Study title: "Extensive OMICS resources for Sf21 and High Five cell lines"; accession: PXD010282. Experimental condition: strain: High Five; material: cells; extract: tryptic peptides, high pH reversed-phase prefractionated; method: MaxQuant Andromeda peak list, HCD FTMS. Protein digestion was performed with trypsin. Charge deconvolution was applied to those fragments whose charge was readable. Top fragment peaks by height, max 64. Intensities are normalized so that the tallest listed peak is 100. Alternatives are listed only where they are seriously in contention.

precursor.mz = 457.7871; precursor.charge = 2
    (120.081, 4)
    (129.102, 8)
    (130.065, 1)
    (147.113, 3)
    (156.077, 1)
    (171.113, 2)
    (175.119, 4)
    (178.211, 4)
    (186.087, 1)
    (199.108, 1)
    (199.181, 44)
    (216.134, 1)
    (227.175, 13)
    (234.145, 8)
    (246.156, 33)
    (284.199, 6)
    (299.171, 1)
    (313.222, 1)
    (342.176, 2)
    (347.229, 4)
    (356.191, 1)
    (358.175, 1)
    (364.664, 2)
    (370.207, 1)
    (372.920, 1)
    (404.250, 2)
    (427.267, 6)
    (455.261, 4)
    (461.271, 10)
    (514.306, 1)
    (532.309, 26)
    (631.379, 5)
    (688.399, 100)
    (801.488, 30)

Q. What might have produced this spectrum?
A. {"ILGVAGGLSK": "99%"}

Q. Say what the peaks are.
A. 129.10 -> y1-18; 147.11 -> y1; 171.11 -> LG internal; 186.09 -> AGG internal; 199.18 -> a2; 216.13 -> y2-18; 227.18 -> b2; 234.15 -> y2; 284.20 -> b3; 299.17 -> AGGL internal; 347.23 -> y3; 404.25 -> y4; 461.27 -> y5; 532.31 -> y6; 631.38 -> y7; 688.40 -> y8; 801.49 -> y9

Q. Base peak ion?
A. The peak at m/z 688.399 comes from y8, that is, the last 8 residues (GVAGGLSK), charge 1+.

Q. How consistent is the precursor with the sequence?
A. The deviation from the calculated m/z of 457.7871 is 0.0 ppm.